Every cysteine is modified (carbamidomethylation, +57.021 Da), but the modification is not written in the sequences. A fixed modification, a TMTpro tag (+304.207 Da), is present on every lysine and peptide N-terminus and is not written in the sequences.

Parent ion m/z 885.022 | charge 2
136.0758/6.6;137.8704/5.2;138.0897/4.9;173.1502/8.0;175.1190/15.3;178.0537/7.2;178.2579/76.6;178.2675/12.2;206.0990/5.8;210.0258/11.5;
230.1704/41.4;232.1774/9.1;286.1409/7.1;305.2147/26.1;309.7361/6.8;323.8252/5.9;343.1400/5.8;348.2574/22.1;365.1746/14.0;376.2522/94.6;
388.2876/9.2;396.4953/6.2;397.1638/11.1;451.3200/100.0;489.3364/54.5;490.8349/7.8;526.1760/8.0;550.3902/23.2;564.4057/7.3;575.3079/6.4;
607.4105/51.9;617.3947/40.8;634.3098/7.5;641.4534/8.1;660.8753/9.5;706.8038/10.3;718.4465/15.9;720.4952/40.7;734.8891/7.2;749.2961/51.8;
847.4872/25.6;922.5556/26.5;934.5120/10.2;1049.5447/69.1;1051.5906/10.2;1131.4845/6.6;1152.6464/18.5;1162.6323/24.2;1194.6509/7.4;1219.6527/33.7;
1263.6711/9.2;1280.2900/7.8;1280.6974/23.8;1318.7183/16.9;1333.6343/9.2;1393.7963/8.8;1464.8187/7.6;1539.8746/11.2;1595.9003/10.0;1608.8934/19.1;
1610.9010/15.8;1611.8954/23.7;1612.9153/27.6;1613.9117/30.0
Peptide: AIQTESDLGVK, confident, 99%
Explained intensity: 57%
Protein match: Large ribosomal subunit protein mL46 (Mrpl46, Q9EQI8)
Position in protein: 218-228
Species: Mus musculus
Peak annotations: DLG internal 286.1409, intact tag 305.2147, a1 348.2574, b1 376.2522, y1 451.3200, b2 489.3364, y2 550.3902, y3 607.4105, b3 617.3947, b4 718.4465, y4 720.4952, b5 847.4872, y6 922.5556, b6 934.5120, b7 1049.5447, y7 1051.5906, y8 1152.6464, b8 1162.6323, b9 1219.6527, y9-NH3 1263.6711, y9 1280.6974, b10 1318.7183, y10 1393.7963

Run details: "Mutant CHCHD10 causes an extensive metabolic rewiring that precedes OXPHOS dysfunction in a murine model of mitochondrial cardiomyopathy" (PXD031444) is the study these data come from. The sample analysed here came from Mus musculus. Sample details: material: heart. Proteins were digested with trypsin. The measurements used Orbitrap Fusion Lumos as the mass spectrometer and HCD for fragmentation.